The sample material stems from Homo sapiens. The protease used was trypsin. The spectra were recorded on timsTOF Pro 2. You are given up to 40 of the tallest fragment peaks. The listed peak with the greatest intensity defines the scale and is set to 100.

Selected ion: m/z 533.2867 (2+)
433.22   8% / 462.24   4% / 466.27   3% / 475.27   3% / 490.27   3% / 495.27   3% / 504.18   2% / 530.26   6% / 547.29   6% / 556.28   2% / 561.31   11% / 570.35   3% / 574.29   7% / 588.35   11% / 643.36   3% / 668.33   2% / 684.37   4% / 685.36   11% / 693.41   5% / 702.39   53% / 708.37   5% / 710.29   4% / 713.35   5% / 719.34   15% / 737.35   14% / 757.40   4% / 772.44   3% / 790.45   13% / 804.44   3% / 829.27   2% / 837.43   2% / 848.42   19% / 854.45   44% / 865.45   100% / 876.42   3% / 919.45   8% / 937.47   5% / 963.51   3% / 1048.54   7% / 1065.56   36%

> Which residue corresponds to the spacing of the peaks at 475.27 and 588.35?
Peak-to-peak difference 113.08; matches leucine or isoleucine (L/I), residue mass 113.08.

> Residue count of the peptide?
9 amino acid residues.

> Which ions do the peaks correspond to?
y4 (475.27), y5 +L (588.35), y6 +N (702.39), y7 +Y (865.45), y7²⁺ (433.22), b7 (804.44), b8 +N(deam) (919.45), y6-NH3 (685.36), y7-NH3 (848.42), b5-NH3 (574.29), precursor (1065.56), internal YNLR (547.29)

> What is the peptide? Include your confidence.
SLYNLRGN(deam)K [confident, 98%]